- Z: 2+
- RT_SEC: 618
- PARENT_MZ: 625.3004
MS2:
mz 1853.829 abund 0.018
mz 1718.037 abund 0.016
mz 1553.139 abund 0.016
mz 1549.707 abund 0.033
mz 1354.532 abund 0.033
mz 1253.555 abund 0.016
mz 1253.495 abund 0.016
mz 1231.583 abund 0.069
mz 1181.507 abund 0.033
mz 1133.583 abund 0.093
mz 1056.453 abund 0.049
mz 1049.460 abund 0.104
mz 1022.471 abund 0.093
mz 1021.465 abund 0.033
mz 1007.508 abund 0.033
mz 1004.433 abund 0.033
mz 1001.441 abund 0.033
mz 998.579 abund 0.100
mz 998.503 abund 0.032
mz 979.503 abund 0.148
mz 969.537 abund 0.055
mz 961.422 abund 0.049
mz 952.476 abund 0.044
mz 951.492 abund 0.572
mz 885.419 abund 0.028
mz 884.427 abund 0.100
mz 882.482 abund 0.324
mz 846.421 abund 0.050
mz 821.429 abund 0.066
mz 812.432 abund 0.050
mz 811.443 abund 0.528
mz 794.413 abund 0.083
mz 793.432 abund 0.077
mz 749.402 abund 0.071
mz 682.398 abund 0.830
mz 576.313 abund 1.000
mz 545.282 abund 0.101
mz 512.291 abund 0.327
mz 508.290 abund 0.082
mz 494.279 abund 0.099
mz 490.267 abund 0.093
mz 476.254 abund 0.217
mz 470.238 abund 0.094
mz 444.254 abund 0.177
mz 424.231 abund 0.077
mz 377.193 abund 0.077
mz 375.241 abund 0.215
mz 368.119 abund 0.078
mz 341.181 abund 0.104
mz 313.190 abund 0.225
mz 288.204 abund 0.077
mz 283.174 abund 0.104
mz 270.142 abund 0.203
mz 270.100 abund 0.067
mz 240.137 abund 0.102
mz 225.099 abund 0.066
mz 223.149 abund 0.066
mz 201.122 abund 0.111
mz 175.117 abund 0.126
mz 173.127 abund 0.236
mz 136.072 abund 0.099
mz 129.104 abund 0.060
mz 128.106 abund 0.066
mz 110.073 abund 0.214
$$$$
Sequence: SIS(ph)AEGLHSLR (prob. 99%)
Mods: phosphorylation on S3; Formula: C49H85N16O20P; Monoisotopic mass: 1248.5864 Da; Share of listed intensity explained: 68%; Bond coverage: 9 of 10; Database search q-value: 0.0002; Precursor neutral mass: 1248.586 Da
Assigned peaks:
110.073 immonium H
173.127 a2
175.117 y1
201.122 b2
225.099 internal-HS
270.142 b3-H3PO4
288.204 y2
313.190 y5++
341.181 b4-H3PO4
368.119 b3
375.241 y3
476.254 y9-H3PO4++
494.279 y4-H2O
512.291 y4
576.313 precursor-H3PO4++
682.398 y6
793.432 y7-H2O
794.413 y7-NH3
811.443 y7
882.482 y8
951.492 y9-H3PO4
1049.460 y9

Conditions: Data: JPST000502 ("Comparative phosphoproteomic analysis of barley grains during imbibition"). Embryos from imbibed half-grains were extracted in 8 M urea, digested with Lys-C and trypsin, and SDB-XC desalted. Phosphopeptides were enriched by HAMMOC titania tips and analysed by LC-MS/MS on a TripleTOF 5600. Sample conditions: organism: Hordeum vulgare; strain: Golden Promise; material: embryo; extract: phosphopeptide enrichment (HAMMOC, titania). Proteolysis: trypsin. MS instrument: TripleTOF 5600.